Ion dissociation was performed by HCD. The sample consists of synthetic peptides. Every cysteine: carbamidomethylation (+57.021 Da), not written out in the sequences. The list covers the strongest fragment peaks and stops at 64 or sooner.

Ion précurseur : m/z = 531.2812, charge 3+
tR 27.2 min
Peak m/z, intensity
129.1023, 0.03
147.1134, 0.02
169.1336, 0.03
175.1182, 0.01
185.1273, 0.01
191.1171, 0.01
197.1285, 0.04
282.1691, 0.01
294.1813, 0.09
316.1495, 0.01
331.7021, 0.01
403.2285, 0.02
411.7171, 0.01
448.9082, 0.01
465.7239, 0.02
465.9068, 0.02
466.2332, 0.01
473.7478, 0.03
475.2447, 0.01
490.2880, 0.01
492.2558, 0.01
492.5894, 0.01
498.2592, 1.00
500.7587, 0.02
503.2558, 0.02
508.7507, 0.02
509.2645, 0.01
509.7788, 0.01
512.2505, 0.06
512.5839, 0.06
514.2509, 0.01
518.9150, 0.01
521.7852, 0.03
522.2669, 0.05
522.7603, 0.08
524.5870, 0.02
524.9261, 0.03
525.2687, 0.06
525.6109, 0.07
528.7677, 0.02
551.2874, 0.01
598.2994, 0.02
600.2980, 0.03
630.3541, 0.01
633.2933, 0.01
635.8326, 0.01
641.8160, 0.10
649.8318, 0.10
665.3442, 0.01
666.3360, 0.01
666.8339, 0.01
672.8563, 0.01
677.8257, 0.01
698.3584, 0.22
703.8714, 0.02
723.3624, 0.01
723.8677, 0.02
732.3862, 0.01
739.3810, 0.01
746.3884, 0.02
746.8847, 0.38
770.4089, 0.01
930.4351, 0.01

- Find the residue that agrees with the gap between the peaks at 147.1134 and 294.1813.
  A residue mass of 147.0684, that of phenylalanine (F), matches the observed gap of 147.0679.

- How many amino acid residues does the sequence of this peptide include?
  Its length is 13 residues.

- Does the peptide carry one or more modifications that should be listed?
  None to report.

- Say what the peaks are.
  147.11 = y1 +K, 294.18 = y2 +F, 770.41 = y6, 930.44 = y7 +C, 465.72 = y7++, 598.30 = y9++ +HK, 641.82 = y10++ +S, 698.36 = y11++ +I, 465.91 = y11+++, 746.88 = y12++ +P, 498.26 = y12+++, 197.13 = b2 +VP, 331.70 = b6++, 411.72 = b7++ +C, 528.77 = b9++ +AY, 649.83 = b11++ +IE, 723.36 = b12++ +F, 129.10 = y1-H2O, 169.13 = a2, 525.61 = prec-NH3+++, 723.87 = b12++ M+1

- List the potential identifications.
  VPISHKCAYIEFK
Confidence: 0.99
Competing matches: none